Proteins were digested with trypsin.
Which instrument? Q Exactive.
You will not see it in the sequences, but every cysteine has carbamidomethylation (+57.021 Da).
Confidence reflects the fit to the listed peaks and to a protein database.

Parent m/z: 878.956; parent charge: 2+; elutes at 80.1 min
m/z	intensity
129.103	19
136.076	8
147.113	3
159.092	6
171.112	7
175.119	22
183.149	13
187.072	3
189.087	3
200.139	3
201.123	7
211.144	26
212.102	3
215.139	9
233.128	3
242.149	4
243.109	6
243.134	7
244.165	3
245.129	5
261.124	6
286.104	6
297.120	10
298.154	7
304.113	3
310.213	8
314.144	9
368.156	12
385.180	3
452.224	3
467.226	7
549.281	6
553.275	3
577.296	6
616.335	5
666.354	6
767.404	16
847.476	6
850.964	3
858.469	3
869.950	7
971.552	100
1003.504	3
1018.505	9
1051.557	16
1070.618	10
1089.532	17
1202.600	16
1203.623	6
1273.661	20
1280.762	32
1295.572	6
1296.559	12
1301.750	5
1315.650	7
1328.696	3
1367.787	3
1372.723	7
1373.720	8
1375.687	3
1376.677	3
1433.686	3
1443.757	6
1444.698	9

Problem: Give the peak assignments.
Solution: y(1)+ +R 175.119, y(5)+ 616.335, y(7)+ +LE 858.469, y(8)+ +C 1018.505, y(9)+ +A 1089.532, y(10)+ +L 1202.600, y(11)+ +A 1273.661, y(12)+ +V 1372.723, y(13)+ +A 1443.757, b(2)+ +QN 243.109, b(3)+ +A 314.144, b(4)+ +A 385.180, b(3)-NH3+ 297.120, b(4)-NH3+ 368.156, b(5)-NH3+ 467.226, prec-H2O++ 869.950, internal AAV 242.149, y(12)+ isotope 1373.720

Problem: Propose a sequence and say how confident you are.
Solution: QNAAVALACLEALQER
Match probability: 0.99
Lower-ranked matches: none

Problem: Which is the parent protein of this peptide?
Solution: Dihydrofolate synthase/folylpolyglutamate synthase (folC, Q1D8V1), residues 234 to 249.

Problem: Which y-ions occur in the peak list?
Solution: y1, y5, y7, y8, y9, y10, y11, y12 and y13.